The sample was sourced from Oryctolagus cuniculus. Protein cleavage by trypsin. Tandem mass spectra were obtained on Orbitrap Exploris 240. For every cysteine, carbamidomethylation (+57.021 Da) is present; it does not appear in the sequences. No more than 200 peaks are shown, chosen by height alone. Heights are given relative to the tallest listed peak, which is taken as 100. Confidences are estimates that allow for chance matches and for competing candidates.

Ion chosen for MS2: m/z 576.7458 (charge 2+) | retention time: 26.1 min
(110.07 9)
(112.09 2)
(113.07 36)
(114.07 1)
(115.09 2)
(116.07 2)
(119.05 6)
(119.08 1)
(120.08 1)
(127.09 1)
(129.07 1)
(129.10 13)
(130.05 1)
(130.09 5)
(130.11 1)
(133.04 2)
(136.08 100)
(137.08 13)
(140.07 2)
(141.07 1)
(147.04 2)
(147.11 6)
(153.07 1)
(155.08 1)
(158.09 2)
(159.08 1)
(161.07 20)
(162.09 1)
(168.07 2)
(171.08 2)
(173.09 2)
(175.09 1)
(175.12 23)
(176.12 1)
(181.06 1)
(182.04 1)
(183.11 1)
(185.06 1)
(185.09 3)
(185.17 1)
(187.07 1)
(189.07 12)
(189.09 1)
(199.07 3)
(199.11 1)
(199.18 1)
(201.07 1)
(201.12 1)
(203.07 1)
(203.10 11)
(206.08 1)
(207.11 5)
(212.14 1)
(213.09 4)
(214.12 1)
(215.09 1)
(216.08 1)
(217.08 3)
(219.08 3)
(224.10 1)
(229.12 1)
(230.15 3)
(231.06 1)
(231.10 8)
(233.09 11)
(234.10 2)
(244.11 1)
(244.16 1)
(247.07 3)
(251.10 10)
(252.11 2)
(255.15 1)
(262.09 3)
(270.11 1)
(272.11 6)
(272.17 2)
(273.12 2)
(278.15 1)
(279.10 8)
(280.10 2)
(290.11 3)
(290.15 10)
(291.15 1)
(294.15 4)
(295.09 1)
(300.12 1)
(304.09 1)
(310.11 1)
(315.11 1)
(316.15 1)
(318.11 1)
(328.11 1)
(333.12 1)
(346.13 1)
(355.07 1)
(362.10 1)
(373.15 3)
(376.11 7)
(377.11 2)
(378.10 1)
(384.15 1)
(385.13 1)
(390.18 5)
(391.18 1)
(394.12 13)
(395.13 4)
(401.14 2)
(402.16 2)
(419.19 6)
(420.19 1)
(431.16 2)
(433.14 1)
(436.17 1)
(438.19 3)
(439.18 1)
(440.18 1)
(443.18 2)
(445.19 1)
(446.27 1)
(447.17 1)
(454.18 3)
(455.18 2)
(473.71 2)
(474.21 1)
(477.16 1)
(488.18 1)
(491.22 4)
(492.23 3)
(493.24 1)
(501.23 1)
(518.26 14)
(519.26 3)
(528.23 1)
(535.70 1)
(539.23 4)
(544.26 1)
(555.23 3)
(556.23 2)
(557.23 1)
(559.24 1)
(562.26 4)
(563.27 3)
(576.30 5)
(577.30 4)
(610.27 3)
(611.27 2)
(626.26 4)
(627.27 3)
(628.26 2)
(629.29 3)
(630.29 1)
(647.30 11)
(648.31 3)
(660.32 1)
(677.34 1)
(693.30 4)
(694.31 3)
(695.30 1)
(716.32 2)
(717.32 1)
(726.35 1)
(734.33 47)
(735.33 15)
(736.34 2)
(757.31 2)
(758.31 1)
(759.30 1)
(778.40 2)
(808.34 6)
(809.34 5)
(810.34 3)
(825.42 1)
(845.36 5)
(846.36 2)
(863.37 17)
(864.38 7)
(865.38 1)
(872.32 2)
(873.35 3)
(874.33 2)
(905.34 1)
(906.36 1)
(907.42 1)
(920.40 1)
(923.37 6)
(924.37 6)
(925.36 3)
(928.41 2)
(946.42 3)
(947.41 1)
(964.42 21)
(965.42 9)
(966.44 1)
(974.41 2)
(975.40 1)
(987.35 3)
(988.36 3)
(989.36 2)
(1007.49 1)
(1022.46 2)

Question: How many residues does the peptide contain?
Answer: Residues: 10.

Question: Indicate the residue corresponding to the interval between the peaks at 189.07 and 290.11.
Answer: For a gap of 101.04, the match is threonine (T), with residue mass 101.05.

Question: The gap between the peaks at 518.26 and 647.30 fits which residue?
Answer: The match is glutamate (E): gap 129.04, residue mass 129.04.

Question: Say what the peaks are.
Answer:
mz,ion
112.09,imm. R-NH3
158.09,y1-NH3
161.07,a2
175.12,y1
176.12,y1 iso1
189.07,b2
272.11,b3-H2O
273.12,y2-NH3
290.11,b3
290.15,y2
316.15,internal SEV
328.11,internal ESE-H2O
346.13,internal ESE
402.16,y3-NH3
419.19,y3
420.19,y3 iso1
445.19,internal ESEV
447.17,internal TESE
473.71,y8-H2O 2+
488.18,b5-H2O
501.23,y4-NH3
518.26,y4
519.26,y4 iso1
539.23,y9-H2O 2+
629.29,y5-H2O
647.30,y5
716.32,y6-H2O
717.32,y6-H2O iso1
734.33,y6
735.33,y6 iso1
736.34,y6 iso2
845.36,y7-H2O
846.36,y7-H2O iso1
863.37,y7
864.38,y7 iso1
865.38,y7 iso2
946.42,y8-H2O
964.42,y8
965.42,y8 iso1
966.44,y8 iso2

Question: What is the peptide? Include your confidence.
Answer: GMTESEVEDR (99%)
Further peaks fit a co-eluting peptide: YDDMATCM[Oxidation]K, charge 2, m/z 575.71; its peaks: y1 147.11, b2 279.10, y2 294.15, b3 394.12, y3 454.18, y4 555.23, y5 626.26, y6 757.31, y8 987.35